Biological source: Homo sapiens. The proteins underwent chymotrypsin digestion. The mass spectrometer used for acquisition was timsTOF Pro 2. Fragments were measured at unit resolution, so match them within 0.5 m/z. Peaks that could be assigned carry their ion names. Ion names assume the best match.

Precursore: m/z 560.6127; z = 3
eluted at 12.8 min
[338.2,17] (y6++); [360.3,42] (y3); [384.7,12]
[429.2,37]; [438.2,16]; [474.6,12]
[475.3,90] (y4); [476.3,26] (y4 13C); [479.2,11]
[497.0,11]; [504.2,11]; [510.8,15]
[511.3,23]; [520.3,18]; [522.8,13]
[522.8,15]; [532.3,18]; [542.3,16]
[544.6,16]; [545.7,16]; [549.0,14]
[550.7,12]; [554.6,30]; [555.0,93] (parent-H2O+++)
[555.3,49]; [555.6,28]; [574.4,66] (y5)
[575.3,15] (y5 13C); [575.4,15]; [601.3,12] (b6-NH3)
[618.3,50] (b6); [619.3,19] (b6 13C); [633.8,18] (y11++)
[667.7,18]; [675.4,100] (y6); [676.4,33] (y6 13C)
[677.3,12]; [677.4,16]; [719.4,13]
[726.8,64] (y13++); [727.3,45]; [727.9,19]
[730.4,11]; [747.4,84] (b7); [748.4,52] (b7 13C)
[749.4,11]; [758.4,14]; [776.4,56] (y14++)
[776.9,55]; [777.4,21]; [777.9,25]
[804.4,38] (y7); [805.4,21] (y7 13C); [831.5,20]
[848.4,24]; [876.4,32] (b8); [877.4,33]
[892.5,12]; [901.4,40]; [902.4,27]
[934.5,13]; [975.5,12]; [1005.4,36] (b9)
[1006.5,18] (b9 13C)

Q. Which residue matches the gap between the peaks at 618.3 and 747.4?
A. The distance between the peaks is 129.1, which fits the residue mass of glutamate (E), 129.0.

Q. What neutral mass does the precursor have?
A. (m/z − 1.00728) × 3 = 1678.816 Da.

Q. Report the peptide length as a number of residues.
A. It has 15 residues.

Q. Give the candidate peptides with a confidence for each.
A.
1. KVGEGFEEETVDGRK, 99%

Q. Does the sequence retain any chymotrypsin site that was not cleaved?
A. 1; cleavage was missed after F6.

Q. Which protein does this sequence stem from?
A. Cellular retinoic acid-binding protein 1 (CRABP1, P29762), residues 67 to 81.

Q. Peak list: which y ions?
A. y3, y4, y5, y6, y7, y11, y13 and y14.